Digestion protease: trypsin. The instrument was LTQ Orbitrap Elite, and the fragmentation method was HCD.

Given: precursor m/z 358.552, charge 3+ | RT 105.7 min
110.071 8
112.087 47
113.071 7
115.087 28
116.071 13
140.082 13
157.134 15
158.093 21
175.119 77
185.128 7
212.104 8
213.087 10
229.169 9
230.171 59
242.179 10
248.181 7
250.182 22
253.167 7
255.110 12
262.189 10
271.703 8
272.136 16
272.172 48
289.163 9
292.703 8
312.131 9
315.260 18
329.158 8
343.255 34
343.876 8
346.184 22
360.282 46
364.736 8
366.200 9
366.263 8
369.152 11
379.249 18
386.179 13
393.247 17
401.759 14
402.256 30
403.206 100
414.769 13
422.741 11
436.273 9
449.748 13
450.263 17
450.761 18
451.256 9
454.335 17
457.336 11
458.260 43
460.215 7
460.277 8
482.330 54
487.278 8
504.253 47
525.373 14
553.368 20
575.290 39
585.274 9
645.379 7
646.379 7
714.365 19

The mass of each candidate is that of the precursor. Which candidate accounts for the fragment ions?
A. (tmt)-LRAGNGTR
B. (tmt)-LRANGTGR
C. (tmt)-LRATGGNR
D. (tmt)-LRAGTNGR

C ((tmt)-LRATGGNR). Matched ions (b and y): 7 for A, 7 for B, 11 for C and 9 for D.

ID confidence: firm
Explained peaks: Imm-R-NH3 = 112.09, y1-NH3 = 158.09, y1 = 175.12, whole tag = 230.17, b2²⁺ = 250.18, y2-NH3 = 272.14, y2 = 289.16, a1 = 315.26, y3-NH3 = 329.16, b1 = 343.26, y3 = 346.18, b5²⁺ = 364.74, y7²⁺ = 366.20, y4-NH3 = 386.18, b6²⁺ = 393.25, y4 = 403.21, b2-NH3 = 482.33, y5 = 504.25, b3-NH3 = 553.37, y6 = 575.29, y7-NH3 = 714.37